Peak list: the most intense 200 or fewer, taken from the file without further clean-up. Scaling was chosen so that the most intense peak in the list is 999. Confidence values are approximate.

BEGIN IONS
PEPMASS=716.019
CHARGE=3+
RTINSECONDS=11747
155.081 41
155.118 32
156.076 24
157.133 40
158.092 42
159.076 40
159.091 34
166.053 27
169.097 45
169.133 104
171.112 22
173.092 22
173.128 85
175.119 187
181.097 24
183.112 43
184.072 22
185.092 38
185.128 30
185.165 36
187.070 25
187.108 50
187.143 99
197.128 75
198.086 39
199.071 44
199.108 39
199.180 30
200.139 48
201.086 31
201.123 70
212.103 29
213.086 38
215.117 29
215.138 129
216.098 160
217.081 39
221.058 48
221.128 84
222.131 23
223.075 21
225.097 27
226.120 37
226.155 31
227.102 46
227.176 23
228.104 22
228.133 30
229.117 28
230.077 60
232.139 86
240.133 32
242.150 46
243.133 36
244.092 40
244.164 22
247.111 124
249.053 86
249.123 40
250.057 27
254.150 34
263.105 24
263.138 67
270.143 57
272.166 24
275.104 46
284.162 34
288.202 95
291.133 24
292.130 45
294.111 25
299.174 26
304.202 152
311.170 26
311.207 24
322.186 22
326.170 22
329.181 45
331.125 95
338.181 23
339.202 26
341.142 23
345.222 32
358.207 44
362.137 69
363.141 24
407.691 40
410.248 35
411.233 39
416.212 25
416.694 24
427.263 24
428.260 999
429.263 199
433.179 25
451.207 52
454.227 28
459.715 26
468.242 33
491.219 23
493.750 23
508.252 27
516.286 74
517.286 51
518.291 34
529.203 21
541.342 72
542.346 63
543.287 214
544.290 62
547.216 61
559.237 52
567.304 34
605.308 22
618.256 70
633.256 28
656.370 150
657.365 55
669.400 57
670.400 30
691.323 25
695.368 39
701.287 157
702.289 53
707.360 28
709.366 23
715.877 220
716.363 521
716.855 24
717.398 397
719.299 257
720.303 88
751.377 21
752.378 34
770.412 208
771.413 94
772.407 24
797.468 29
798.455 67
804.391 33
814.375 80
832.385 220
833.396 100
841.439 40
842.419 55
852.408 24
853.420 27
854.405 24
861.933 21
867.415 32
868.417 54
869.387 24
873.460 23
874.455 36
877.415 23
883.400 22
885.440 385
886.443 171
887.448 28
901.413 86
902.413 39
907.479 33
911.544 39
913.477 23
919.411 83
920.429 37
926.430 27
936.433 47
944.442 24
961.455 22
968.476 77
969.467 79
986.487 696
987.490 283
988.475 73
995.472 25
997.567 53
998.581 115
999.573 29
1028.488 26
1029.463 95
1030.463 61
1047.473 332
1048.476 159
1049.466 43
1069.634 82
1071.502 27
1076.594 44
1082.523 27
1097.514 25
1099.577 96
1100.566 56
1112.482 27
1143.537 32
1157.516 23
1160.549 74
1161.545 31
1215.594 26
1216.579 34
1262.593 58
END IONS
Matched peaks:
  175.119 y1
  232.139 y2
  428.260 y4
  543.287 y5
  656.370 y6
  770.412 y7
  885.440 y8
  986.487 y9
  493.750 y9(2+)
  1099.577 y10
  200.139 b2
  547.216 b5
  618.256 b6
  719.299 b7
  832.385 b8
  416.694 b8(2+)
  919.411 b9
  1047.473 b10
  1160.549 b11
  158.092 y1-17
  215.117 y2-17
  410.248 y4-18
  411.233 y4-17
  263.138 y5-18(2+)
  868.417 y8-17
  968.476 y9-18
  969.467 y9-17
  605.308 y11-18(2+)
  183.112 b2-17
  529.203 b5-18
  701.287 b7-18
  814.375 b8-18
  407.691 b8-18(2+)
  901.413 b9-18
  451.207 b9-18(2+)
  1029.463 b10-18
  1143.537 b11-17
  804.391 a8
  155.081 int. AT-18
  159.076 int. AD-28
  169.133 int. PV-28
  173.092 int. AT
  173.128 int. LS-28
  185.092 int. DP-28
  187.070 int. AD
  187.143 int. TL-28
  197.128 int. PV
  198.086 int. SQ-18
  199.071 int. TN[Deamidated]-18
  201.123 int. LS
  213.086 int. DP
  215.138 int. TL
  216.098 int. SQ
  217.081 int. TN[Deamidated]
  228.133 int. NI
  229.117 int. ID
  230.077 int. N[Deamidated]N
  242.150 int. QI
  254.150 int. PVG
  311.170 int. LSQ-18
  326.170 int. IDP
  329.181 int. LSQ
  331.125 int. TN[Deamidated]N
  429.263 y4 M+1
  544.290 y5 M+1
  702.289 b7-18 M+1
  720.303 b7 M+1
  771.413 y7 M+1
  833.396 b8 M+1
  886.443 y8 M+1
  887.448 y8 M+2
  902.413 b9-18 M+1
  987.490 y9 M+1
  1030.463 b10-18 M+1
  1048.476 b10 M+1
  1161.545 b11 M+1
Putative peptide: KAC[Carboxymethyl]ADATLSQITN[Deamidated]NIDPVGR
Estimated confidence: 0.95
PTMs: carboxymethylation on C3 and deamidation on N13
Monoisotopic mass: 2145.0372 Da
Explained intensity: 59%
Backbone bonds with an ion: 15 of 19
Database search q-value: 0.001
Source protein: Guanine nucleotide-binding protein G(I)/G(S)/G(T) subunit beta-1 (Gnb1, P62874)

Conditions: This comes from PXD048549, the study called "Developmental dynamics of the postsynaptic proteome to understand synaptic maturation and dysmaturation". Species listed for the study: Callithrix jacchus and Mus musculus. The digest was prepared with trypsin. Data were collected with HCD fragmentation on Q Exactive HF-X.